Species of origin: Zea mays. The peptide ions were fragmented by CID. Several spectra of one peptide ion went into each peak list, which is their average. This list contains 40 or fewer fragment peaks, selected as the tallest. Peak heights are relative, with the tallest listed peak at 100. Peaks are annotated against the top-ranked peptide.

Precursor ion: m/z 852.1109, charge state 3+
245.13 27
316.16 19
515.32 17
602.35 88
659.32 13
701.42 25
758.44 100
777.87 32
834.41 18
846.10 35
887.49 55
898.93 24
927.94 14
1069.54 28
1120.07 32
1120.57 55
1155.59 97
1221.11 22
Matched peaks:
m/z 515.32: y4
m/z 602.35: y5
m/z 701.42: y6
m/z 758.44: y7
m/z 887.49: y8
m/z 659.32: y12^2
m/z 1069.54: y20^2
m/z 1120.07: y21^2
m/z 1155.59: y22^2
m/z 1221.11: y23^2
m/z 245.13: b2
m/z 316.16: b3
m/z 777.87: b15^2
m/z 834.41: b16^2
m/z 898.93: b17^2
m/z 1120.57: b11-H2O
m/z 846.10: prec-H2O^3
Top candidate: IMATN[Deamidated]GVVHLTVSDDLEGVSNILR
Probability: 0.90
Competing matches: none in contention
PTMs: deamidation on N5
Theoretical neutral mass: 2553.3109 Da
Share of listed intensity explained: 98%
Backbone bonds with an ion: 11 of 23